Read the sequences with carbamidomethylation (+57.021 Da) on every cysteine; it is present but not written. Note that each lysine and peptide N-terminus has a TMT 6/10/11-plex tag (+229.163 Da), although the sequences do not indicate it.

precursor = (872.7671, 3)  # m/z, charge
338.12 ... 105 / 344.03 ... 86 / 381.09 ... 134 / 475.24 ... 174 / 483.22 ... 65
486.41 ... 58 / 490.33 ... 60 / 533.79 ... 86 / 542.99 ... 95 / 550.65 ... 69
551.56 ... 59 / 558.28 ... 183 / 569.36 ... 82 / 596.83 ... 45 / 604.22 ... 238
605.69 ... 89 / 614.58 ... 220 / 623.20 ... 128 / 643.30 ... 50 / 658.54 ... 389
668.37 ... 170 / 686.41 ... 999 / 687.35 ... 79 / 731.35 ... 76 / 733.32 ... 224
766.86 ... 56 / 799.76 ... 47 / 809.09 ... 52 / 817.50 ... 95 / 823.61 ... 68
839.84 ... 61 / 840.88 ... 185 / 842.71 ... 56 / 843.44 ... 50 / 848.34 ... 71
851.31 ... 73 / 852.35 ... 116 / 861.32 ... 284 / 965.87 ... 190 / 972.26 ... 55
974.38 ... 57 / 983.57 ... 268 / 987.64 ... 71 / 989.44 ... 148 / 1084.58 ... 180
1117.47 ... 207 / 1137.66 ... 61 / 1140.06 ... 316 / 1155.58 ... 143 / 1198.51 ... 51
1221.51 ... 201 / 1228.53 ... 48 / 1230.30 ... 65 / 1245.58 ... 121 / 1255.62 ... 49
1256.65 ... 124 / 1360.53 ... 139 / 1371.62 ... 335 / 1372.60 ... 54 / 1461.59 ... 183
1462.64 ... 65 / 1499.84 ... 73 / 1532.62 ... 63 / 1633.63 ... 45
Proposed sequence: NLTQPSLTATDQQQQEEHYR (confidence 0.99)
PTMs: only the fixed ones
Error: +0.6 ppm
Share of listed intensity explained: 69%
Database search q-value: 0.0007
Protein match: Regulation of nuclear pre-mRNA domain-containing protein 2 (RPRD2, Q5VT52)
Precursor neutral mass: 2615.279 Da
Peak labels: 338.12: y2, 475.24: y3, 604.22: y4, 733.32: y5, 861.32: y6, 989.44: y7, 1117.47: y8, 1245.58: y9, 623.20: y9^2+, 1360.53: y10, 1461.59: y11, 731.35: y11^2+, 1532.62: y12, 766.86: y12^2+, 1633.63: y13, 817.50: y13^2+, 965.87: y16^2+, 558.28: b3, 983.57: b7, 1084.58: b8, 542.99: b8^2+, 1155.58: b9, 1256.65: b10, 1371.62: b11, 1499.84: b12, 1140.06: b18^2+, 1221.51: b19^2+, 1228.53: y9-NH3, 668.37: b4-H2O, 852.35: b6-H2O, 686.41: b4 or b11^2+, 1372.60: b11 isotope, 1462.64: y11 isotope

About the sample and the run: The sample under study is from Homo sapiens. The sample: run type: fraction series; strain: Jurkat; material: cells; health: T-cell acute lymphoblastic leukemia cell line; time: 4 hours; tmt channels: vehicle (DMSO) x3, ALV1 1 µM, ALV2 1 µM; fraction: 5. enzyme=trypsin. The instrument was Orbitrap Fusion Lumos, and the fragmentation method was CID. Fragment m/z values are accurate only to about 0.5.